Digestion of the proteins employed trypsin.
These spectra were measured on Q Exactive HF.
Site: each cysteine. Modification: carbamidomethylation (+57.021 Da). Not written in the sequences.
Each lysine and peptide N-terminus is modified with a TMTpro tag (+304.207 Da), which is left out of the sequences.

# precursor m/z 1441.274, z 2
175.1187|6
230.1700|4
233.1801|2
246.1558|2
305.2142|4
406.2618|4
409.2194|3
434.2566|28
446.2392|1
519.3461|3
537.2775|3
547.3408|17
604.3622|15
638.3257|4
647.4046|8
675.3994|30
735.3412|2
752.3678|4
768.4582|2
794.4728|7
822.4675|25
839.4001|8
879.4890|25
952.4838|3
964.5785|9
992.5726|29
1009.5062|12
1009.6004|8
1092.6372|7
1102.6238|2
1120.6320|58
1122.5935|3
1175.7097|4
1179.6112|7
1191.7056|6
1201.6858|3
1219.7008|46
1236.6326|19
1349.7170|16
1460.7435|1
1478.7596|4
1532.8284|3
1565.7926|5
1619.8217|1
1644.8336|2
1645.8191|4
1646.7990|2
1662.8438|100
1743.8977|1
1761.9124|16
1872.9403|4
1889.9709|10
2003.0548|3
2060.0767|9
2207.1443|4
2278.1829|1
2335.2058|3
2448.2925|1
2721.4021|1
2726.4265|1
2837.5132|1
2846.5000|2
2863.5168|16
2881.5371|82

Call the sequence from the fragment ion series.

The neutral mass is 2880.533 Da for the 2+ precursor at m/z 1441.274.

Here is the y series, read from the C-terminus and starting from water plus a proton (19.018):
y1 175.1187: +156.1009 = R
y2 246.1558: +71.0371 = A
y3 409.2194: +163.0636 = Y
y4 537.2775: +128.0581 = Q
y5 638.3257: +101.0482 = T
y6 752.3678: +114.0421 = N
y7 839.4001: +87.0323 = S
y8 952.4838: +113.0837 = L/I
y9 1009.5062: +57.0224 = G
y10 1122.5935: +113.0873 = L/I
y11 1179.6112: +57.0177 = G
y12 1236.6326: +57.0214 = G
y13 1349.7170: +113.0844 = L/I
y14 1478.7596: +129.0426 = E
y15 1565.7926: +87.0330 = S
y16 1662.8438: +97.0512 = P
y17 1761.9124: +99.0686 = V
y18 1889.9709: +128.0585 = Q
y19 2003.0548: +113.0839 = L/I
y20 2060.0767: +57.0219 = G
y21 2207.1443: +147.0676 = F
y22 2278.1829: +71.0386 = A
y23 2335.2058: +57.0229 = G
y24 2448.2925: +113.0867 = L/I
From: last y ion; to: whole peptide (MH+); difference: 433.25 = E with the terminal +304.21

b-ion ladder, read starting at the N-terminus, from a single proton (1.007):
b1 434.2566: +433.2493 = E with the terminal +304.21
b2 547.3408: +113.0842 = L/I
b3 604.3622: +57.0214 = G
b4 675.3994: +71.0372 = A
b5 822.4675: +147.0681 = F
b6 879.4890: +57.0215 = G
b7 992.5726: +113.0836 = L/I
b8 1120.6320: +128.0594 = Q
b9 1219.7008: +99.0688 = V
b? 1532.8284: +313.1276 = residues left unassigned

Calculated mass 2880.531 Da; matched peptide ELGAFGLQVPSELGGLGLSNTQYAR. Telling L from I takes more than these masses.

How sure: 99%
Interpreted peaks:
175.1187: y1
246.1558: y2
409.2194: y3
537.2775: y4
638.3257: y5
752.3678: y6
839.4001: y7
952.4838: y8
1009.5062: y9
1122.5935: y10
1179.6112: y11
1236.6326: y12
1349.7170: y13
1478.7596: y14
1565.7926: y15
1662.8438: y16
1761.9124: y17
1889.9709: y18
2003.0548: y19
2060.0767: y20
2207.1443: y21
2278.1829: y22
2335.2058: y23
2448.2925: y24
434.2566: b1
547.3408: b2
604.3622: b3
675.3994: b4
822.4675: b5
879.4890: b6
992.5726: b7
1120.6320: b8
1219.7008: b9
1532.8284: b12
735.3412: y6-NH3
1460.7435: y14-H2O
1644.8336: y16-H2O
1645.8191: y16-NH3
1743.8977: y17-H2O
1872.9403: y18-NH3
1102.6238: b8-H2O
1201.6858: b9-H2O
406.2618: a1
519.3461: a2
647.4046: a4
794.4728: a5
964.5785: a7
1092.6372: a8
1191.7056: a9
2881.5371: prec
446.2392: internal FGLQ
305.2142: tag ion